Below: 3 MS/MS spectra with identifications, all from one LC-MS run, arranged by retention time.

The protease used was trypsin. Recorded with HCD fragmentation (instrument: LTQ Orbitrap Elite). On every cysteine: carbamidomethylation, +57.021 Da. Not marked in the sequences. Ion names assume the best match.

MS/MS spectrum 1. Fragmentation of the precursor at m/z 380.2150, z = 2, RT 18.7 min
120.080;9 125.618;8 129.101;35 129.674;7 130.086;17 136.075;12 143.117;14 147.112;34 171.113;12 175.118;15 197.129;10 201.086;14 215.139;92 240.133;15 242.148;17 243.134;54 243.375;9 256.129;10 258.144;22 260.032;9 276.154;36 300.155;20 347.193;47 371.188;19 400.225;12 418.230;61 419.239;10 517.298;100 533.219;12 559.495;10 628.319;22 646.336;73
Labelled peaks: y1 +K = 147.112 | y2 +E = 276.154 | y3 +A = 347.193 | y4 +A = 418.230 | y5 +V = 517.298 | y6 +E = 646.336 | b2 +IE = 243.134 | y1-H2O = 129.101 | y1-NH3 = 130.086 | y2-H2O = 258.144 | y4-H2O = 400.225 | y6-H2O = 628.319 | a2 = 215.139 | int(VA-CO) = 143.117 | int(VA) = 171.113 | int(AE) = 201.086 | int(VAA) = 242.148 | int(EVA) = 300.155
Rank 1: IEVAAEK - high
Chemical formula: C33H58N8O12
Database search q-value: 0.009
Precursor neutral mass: 758.415 Da
Stretches of unproven order: none

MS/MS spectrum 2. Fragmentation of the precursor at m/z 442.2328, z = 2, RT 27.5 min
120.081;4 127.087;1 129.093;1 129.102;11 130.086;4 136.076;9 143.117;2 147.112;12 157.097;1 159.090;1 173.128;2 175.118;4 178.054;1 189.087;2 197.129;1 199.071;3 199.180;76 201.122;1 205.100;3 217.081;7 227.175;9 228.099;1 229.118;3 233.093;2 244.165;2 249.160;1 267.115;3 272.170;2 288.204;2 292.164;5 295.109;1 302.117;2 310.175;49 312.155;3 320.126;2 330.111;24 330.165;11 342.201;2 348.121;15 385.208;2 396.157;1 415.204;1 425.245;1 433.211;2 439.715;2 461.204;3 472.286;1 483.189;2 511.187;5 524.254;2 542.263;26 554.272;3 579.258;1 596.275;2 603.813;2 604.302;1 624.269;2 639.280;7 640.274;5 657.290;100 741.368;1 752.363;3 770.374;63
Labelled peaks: y1 +K = 147.112 | y2 +Y = 310.175 | y4 +TM = 542.263 | y5 +D = 657.290 | y6 +I = 770.374 | b2 +II = 227.175 | b3 +D = 342.201 | y1-H2O = 129.102 | y1-NH3 = 130.086 | y2-H2O = 292.164 | y4-H2O = 524.254 | y5-H2O = 639.280 | y6-H2O = 752.363 | a2 = 199.180 | int(DT-CO) = 189.087 | int(DT-H2O) = 199.071 | int(ID-CO) = 201.122 | int(TM-CO) = 205.100 | int(DT) = 217.081 | int(ID) = 229.118 | int(TM) = 233.093 | int(MY-CO) = 267.115 | int(MY) = 295.109 | int(IDT-H2O) = 312.155 | int(DTM-H2O) = 330.111 | int(IDT) = 330.165 | int(DTM) = 348.121 | int(TMY) = 396.157 | int(IDTM) = 461.204 | int(DTMY) = 511.187 | imm. Y = 136.076
Rank 1: IIDTMYK - high
Chemical formula: C40H66N8O12S
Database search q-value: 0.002
Precursor neutral mass: 882.451 Da
Stretches of unproven order: T4-M5

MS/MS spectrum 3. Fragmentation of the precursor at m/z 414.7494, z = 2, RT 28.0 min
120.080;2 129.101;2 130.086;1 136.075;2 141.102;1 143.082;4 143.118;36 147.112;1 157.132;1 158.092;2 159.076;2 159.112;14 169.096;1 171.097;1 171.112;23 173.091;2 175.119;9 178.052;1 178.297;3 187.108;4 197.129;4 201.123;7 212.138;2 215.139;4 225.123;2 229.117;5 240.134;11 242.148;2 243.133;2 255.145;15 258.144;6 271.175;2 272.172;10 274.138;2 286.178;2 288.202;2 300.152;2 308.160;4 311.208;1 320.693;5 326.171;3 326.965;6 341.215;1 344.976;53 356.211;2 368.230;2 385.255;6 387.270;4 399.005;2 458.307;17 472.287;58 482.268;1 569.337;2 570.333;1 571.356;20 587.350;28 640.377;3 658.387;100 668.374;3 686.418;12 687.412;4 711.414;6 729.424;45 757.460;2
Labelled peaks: y1 +R = 175.119 | y2 +L = 288.202 | y3 +V = 387.270 | y4 +A = 458.307 | y5 +E = 587.350 | y6 +V = 686.418 | y7 +A = 757.460 | b2 +AA = 143.082 | b3 +V = 242.148 | y1-NH3 = 158.092 | y2-NH3 = 271.175 | y5-H2O = 569.337
Rank 1: AAVEAVLR - very high
Chemical formula: C36H65N11O11
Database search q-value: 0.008
Precursor neutral mass: 827.484 Da
Stretches of unproven order: none